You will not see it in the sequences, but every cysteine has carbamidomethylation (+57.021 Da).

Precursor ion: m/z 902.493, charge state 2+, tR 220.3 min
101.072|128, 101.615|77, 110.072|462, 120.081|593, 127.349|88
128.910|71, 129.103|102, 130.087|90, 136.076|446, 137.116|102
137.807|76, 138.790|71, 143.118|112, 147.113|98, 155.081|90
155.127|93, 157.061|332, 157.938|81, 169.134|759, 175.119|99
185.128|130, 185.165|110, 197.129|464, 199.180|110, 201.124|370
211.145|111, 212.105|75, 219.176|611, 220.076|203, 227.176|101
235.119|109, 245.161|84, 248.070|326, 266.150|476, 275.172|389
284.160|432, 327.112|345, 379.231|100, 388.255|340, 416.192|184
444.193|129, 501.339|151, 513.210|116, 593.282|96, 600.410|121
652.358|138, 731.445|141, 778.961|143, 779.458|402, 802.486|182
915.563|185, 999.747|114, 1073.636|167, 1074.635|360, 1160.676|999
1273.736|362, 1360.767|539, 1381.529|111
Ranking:
- CSPVSISSALAMVLLGAK: 99%
Calculated mass: 1802.9634 Da
Intensity explained: 47%
Backbone bonds with an ion: 13 of 17
Protein: Serpin B9 (SERPINB9, P50453)
Protein positions: 30-47
Residues whose order the peaks leave open: C1-S2, P3-V4, S8-A9, G16-A17
Assignments: 1160.676 y12 | 1360.767 y14 | 266.150 int(SPV-H2O) | 284.160 int(SPV) | 275.172 y3 | 201.124 y2-NH3 | 1273.736 y13 | 327.112 b3-H2O | 388.255 y4 | 248.070 b2 | 220.076 a2 | 915.563 y9 | 802.486 y8 | 1073.636 y11 | 501.339 y5 | 778.961 y16(2+) | 731.445 y7 | 444.193 b4 | 600.410 y6 | 513.210 b5-H2O | 129.103 y1-H2O | 147.113 y1 | 130.087 y1-NH3

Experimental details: The specimen is from Homo sapiens. Experimental condition: material: formalin-fixed paraffin-embedded tumor tissue; clinical group: diffuse large B-cell lymphoma; mixed: patient tumor and super-SILAC cell line standard; extract: tryptic peptides, strong anion exchange fractionation. The experiment used HCD for fragmentation.